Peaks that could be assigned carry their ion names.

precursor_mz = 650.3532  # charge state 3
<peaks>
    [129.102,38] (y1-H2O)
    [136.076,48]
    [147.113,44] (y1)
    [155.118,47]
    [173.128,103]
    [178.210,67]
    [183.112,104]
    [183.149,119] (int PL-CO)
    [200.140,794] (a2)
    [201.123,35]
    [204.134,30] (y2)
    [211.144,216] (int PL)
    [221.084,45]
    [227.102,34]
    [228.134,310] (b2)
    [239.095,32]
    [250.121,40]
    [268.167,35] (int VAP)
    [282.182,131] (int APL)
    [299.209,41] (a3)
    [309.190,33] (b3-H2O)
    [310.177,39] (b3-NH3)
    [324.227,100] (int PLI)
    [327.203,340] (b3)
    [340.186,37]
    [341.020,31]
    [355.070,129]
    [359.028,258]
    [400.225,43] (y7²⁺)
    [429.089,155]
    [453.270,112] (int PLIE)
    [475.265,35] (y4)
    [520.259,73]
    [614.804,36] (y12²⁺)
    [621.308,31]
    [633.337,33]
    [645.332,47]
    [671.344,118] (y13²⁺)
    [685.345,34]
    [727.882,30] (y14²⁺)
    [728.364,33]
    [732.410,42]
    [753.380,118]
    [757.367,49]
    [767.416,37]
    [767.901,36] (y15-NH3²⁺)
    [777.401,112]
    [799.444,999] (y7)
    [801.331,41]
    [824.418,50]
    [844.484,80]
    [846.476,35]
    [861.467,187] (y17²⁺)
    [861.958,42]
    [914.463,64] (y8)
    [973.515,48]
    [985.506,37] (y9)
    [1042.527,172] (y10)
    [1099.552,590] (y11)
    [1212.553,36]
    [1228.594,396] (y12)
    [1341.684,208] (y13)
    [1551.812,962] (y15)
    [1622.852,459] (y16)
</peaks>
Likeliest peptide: NLVAPLIEGGADPNIRN[Deamidated]GK
ID confidence: strong, 95%
Next best: -
PTMs: deamidation on N17 | Error: -0.0 ppm | Matched intensity: 76% | Backbone bonds with an ion: 14 of 18 | Residues whose order the peaks leave open: N1-L2, P13-I15, R16-N17

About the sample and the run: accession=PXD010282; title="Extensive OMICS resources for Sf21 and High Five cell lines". Species in the dataset: Spodoptera frugiperda and Trichoplusia ni. Experimental condition: strain: High Five; material: cells; extract: tryptic peptides, high pH reversed-phase prefractionated; method: MaxQuant Andromeda peak list, HCD FTMS. Enzyme used for proteolysis: trypsin. The peak lists were processed by MaxQuant, which moves fragments of known charge to their 1+ m/z.